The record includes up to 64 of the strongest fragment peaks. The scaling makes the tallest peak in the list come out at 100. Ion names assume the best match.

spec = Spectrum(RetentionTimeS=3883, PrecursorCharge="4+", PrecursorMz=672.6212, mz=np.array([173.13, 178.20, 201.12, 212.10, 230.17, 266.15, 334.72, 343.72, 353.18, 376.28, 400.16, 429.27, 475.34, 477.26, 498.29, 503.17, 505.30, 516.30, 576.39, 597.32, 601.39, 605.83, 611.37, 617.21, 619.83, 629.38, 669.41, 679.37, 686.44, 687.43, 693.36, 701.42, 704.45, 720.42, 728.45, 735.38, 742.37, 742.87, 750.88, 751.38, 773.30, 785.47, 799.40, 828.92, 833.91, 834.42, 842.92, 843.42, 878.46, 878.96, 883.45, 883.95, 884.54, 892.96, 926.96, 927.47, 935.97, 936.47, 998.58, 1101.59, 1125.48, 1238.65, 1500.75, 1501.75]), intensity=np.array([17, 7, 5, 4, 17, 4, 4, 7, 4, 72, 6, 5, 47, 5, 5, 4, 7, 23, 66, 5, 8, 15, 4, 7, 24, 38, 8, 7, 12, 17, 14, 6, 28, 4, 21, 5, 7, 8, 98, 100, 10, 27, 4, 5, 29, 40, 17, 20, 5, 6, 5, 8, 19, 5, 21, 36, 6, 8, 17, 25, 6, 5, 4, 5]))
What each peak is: 376.28 y1 | 475.34 y2 | 576.39 y3 | 704.45 y4 | 429.27 b3 | 516.30 b4 | 629.38 b5 | 728.45 b6 | 785.47 b7 | 884.54 b8 | 998.58 b9 | 1101.59 b10 | 1238.65 b11 | 619.83 b11++ | 693.36 b12++ | 1500.75 b13 | 750.88 b13++ | 799.40 b14++ | 842.92 b15++ | 935.97 b17++ | 686.44 y4-H2O | 687.43 y4-NH3 | 343.72 y4-H2O++ | 498.29 b4-H2O | 611.37 b5-H2O | 742.37 b13-NH3++ | 833.91 b15-H2O++ | 883.45 b16-H2O++ | 926.96 b17-H2O++ | 927.47 b17-NH3++ | 601.39 a5 | 173.13 SI-CO internal | 201.12 SI internal | 400.16 HFD internal | 503.17 CHFD internal | 230.17 cleaved tag | 742.87 b13-NH3++ isotope | 751.38 b13++ isotope | 834.42 b15-H2O++ isotope | 843.42 b15++ isotope | 883.95 b16-H2O++ isotope | 936.47 b17++ isotope | 1501.75 b13 isotope
Best hit: [TMT6plex]-AGASIVGVNCHFDPSVSLQTVK[TMT6plex]
Probability: 99%
Chemical formula: C113[13C]8H197N29[15N]2O35S; Precursor mass error: +1.4 ppm; Protein match: Betaine--homocysteine S-methyltransferase 1 (Bhmt, O35490); Species: Mus musculus; Observed mass: 2686.456 Da

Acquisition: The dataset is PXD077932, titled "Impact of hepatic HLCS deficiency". Organism(s): Mus musculus. Recorded for this sample: run type: fraction series; material: liver; genotype: Hlcs floxed; time: 24 h fasted; tmt mix: eGFP-injected control and iCre-injected Hlcs liver knockout; fraction: 7. The protease used was trypsin. The instrument was Orbitrap Fusion Lumos, and the fragmentation method was HCD.